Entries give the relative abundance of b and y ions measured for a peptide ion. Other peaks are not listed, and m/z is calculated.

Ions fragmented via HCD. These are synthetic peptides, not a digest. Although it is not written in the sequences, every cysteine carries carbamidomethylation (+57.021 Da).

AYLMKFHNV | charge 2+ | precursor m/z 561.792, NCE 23
232.129 310 y2
235.108 849 b2
348.192 450 b3
369.188 120 y3
388.200 70 y6(2+)
444.742 889 y7(2+)
446.231 120 b7(2+)
479.232 50 b4
503.252 869 b8(2+)
516.257 240 y4
526.273 400 y8(2+)
644.352 440 y5
754.396 130 b6
775.392 899 y6
888.476 999 y7
891.455 460 b7

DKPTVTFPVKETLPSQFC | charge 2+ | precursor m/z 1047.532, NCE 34
179.048 819 y1
244.129 130 b2
326.117 529 y2
341.182 50 b3
442.230 50 b4
454.175 70 y3
541.208 60 y4
541.298 130 b5
638.260 999 y5
642.346 60 b6
728.906 30 b13(2+)
751.344 130 y6
789.414 190 b7
884.978 30 b16(2+)
886.467 30 b8
985.535 80 b9
1109.530 90 y9
1113.630 40 b10
1242.673 30 b11
1305.651 230 y11
1343.721 90 b12
1452.719 70 y12
1456.805 290 b13
1553.767 70 y13
1652.835 30 y14

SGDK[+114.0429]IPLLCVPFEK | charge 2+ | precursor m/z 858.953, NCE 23
147.113 20 y1
502.226 150 b4
520.277 200 y4
615.310 999 b5
619.345 40 y5
712.362 10 b6
729.413 30 y11(2+)
779.376 80 y6
786.926 20 y12(2+)
825.446 40 b7
892.460 50 y7
938.531 60 b8
1005.544 10 y8
1098.561 20 b9
1102.597 999 y9
1197.630 80 b10
1215.681 70 y10

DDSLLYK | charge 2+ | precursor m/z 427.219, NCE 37
147.113 679 y1
231.061 370 b2
310.176 999 y2
318.093 130 b3
423.260 330 y3
431.177 10 b4
536.344 100 y4
623.376 150 y5
738.403 30 y6

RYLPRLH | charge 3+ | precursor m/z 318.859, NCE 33
156.077 999 y1
213.135 10 y3(2+)
261.661 60 y4(2+)
269.161 100 y2
320.172 539 b2
343.708 420 b5(2+)
425.262 70 y3
433.256 280 b3
522.315 420 y4
530.309 60 b4
635.399 30 y5
798.462 20 y6

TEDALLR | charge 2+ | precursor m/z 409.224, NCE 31
175.119 180 y1
231.098 170 b2
288.203 120 y2
346.124 40 b3
401.287 100 y3
472.324 340 y4
587.351 999 y5
716.394 190 y6